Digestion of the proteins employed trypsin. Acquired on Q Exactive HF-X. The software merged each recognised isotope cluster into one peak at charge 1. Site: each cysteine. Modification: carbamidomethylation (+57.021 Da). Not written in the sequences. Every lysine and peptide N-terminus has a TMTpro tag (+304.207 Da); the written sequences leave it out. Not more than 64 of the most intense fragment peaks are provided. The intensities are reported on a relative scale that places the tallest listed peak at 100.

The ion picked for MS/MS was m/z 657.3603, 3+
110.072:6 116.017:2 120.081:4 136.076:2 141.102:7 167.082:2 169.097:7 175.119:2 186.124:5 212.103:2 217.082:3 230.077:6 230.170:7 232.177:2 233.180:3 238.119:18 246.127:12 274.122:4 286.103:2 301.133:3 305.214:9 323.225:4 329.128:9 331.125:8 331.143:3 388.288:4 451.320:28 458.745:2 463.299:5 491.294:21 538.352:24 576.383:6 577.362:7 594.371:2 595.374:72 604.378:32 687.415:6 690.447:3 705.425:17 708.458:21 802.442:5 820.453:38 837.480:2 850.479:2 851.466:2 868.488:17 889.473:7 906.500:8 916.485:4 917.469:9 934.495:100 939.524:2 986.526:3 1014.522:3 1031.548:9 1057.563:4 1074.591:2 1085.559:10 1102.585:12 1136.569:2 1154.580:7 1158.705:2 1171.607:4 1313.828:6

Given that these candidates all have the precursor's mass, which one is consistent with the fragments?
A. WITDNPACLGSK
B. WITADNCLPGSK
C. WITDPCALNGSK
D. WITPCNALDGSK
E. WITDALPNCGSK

A, that is, WITDNPACLGSK.

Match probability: 99%
Ions assigned:
m/z 451.320: y1
m/z 538.352: y2
m/z 595.374: y3
m/z 708.458: y4
m/z 868.488: y5
m/z 939.524: y6
m/z 491.294: b1
m/z 604.378: b2
m/z 705.425: b3
m/z 820.453: b4
m/z 934.495: b5
m/z 1031.548: b6
m/z 1102.585: b7
m/z 577.362: y3-H2O
m/z 690.447: y4-H2O
m/z 850.479: y5-H2O
m/z 851.466: y5-NH3
m/z 687.415: b3-H2O
m/z 802.442: b4-H2O
m/z 916.485: b5-H2O
m/z 917.469: b5-NH3
m/z 1014.522: b6-NH3
m/z 1085.559: b7-NH3
m/z 463.299: a1
m/z 576.383: a2
m/z 906.500: a5
m/z 1074.591: a7
m/z 141.102: internal PA-CO
m/z 169.097: internal PA
m/z 212.103: internal NP
m/z 217.082: internal TD
m/z 230.077: internal DN
m/z 246.127: internal CL-CO
m/z 274.122: internal CL
m/z 329.128: internal PAC
m/z 331.125: internal TDN
m/z 331.143: internal CLG
m/z 305.214: cleaved tag